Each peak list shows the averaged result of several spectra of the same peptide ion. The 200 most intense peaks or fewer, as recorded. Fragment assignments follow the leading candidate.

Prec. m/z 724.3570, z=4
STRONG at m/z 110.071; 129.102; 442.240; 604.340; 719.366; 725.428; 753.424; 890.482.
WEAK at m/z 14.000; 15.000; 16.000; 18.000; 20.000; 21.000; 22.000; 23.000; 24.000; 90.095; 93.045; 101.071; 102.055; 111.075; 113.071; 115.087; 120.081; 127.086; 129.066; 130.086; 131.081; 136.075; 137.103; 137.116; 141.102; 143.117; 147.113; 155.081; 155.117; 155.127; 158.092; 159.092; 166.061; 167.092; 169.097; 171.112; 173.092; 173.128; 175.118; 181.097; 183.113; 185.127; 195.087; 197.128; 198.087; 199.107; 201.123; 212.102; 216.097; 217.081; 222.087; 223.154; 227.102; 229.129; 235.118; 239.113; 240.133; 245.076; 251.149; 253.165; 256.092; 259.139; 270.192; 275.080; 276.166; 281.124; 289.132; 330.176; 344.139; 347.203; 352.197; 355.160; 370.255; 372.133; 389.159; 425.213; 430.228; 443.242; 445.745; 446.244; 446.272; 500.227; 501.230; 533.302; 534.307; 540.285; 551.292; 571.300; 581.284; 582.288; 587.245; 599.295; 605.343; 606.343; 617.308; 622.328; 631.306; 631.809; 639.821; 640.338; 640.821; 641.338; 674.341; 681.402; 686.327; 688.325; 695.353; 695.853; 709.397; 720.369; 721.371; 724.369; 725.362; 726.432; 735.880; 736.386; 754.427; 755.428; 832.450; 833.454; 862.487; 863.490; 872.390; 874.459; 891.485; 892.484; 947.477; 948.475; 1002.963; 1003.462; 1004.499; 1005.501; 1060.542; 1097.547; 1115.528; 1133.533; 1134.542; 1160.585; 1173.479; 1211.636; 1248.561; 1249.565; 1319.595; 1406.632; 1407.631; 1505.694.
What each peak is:
  175.118 y1
  276.166 y2
  347.203 y3
  446.272 y4
  533.302 y5
  604.340 y6
  719.366 y7
  832.450 y8
  947.477 y9
  1004.499 y10
  1133.533 y11
  1248.561 y12
  1319.595 y13
  1406.632 y14
  1505.694 y15
  1002.963 y20(2+)
  270.192 b2
  442.240 b4
  640.338 b6
  753.424 b7
  890.482 b8
  445.745 b8(2+)
  551.292 b11(2+)
  631.306 b12(2+)
  695.353 b13(2+)
  688.325 b20(3+)
  158.092 y1-17
  259.139 y2-17
  330.176 y3-17
  1115.528 y11-18
  253.165 b2-17
  127.086 b2-17(2+)
  425.213 b4-17
  622.328 b6-18
  735.880 b14-18(2+)
  725.428 a7
  862.487 a8
  143.117 int. VA-28
  155.081 int. PG
  171.112 int. VA
  173.092 int. AT
  181.097 int. PT-18
  199.107 int. PT
  212.102 int. PGG
  217.081 int. DE-28
  223.154 int. LH-28
  235.118 int. HP
  245.076 int. DE
  251.149 int. LH
  275.080 int. GGC[Carbamidomethyl]
  289.132 int. C[Carbamidomethyl]K
  344.139 int. DLD
  352.197 int. TLH
  372.133 int. PGGC[Carbamidomethyl]
  500.227 int. PGGC[Carbamidomethyl]K
  599.295 int. PGGC[Carbamidomethyl]KV
  102.055 imm(E)
  110.071 imm(H)
  111.075 imm(H) M+1
  443.242 b4 M+1
  446.244 b8(2+) M+1
  501.230 int. PGGC[Carbamidomethyl]K M+1
  534.307 y5 M+1
  605.343 y6 M+1
  606.343 y6 M+2
  631.809 b12(2+) M+1
  641.338 b6 M+1
  695.853 b13(2+) M+1
  720.369 y7 M+1
  721.371 y7 M+2
  726.432 a7 M+1
  736.386 b14-18(2+) M+1
  754.427 b7 M+1
  755.428 b7 M+2
  833.454 y8 M+1
  863.490 a8 M+1
  891.485 b8 M+1
  892.484 b8 M+2
  948.475 y9 M+1
  1003.462 y20(2+) M+1
  1005.501 y10 M+1
  1134.542 y11 M+1
  1249.565 y12 M+1
  1407.631 y14 M+1
Rank 1: LRGDPTLHPGGC[Carbamidomethyl]KVSADEGDLDASVATR
How sure: very strong, 99%
Modified residues: carbamidomethylation on C12
Elemental formula: C119H196N38O44S
Matched intensity: 71%
Cleavages seen: 22 of 27
From protein: Flagellar assembly protein FliH (fliH, P31068)
Residues: 188-215
Protein's organism: Escherichia coli

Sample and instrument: Taxonomy: Escherichia coli. Dissociation method: HCD.